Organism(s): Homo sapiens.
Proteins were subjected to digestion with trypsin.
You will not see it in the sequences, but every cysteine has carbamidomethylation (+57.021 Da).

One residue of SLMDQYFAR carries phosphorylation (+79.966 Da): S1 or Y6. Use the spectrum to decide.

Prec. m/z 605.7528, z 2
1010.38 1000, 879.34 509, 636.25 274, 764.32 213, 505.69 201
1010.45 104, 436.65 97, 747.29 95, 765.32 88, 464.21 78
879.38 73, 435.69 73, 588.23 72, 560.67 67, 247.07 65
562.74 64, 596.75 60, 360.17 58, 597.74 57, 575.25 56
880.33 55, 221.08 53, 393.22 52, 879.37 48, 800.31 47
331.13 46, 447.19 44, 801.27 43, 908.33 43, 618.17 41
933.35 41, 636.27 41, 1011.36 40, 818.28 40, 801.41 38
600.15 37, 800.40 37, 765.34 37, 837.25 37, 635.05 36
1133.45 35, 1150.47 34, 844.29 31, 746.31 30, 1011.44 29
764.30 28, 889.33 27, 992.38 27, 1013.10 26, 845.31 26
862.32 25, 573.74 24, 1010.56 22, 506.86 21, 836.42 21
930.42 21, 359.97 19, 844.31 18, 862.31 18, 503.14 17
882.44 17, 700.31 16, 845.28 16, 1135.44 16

Localized to Y6: SLMDQY[Phospho]FAR. y(4) at 636.25, y(6) at 879.34 and y(7) at 1010.38 will fit Y6 but will not fit S1.

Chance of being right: 99%
Annotated peaks: 393.22 y(3); 636.25 y(4); 764.32 y(5); 879.34 y(6); 1010.38 y(7); 505.69 y(7) 2+; 447.19 b(4); 575.25 b(5); 818.28 b(6); 747.29 y(5)-NH3; 862.32 y(6)-NH3; 992.38 y(7)-H2O; 596.75 parent-H2O 2+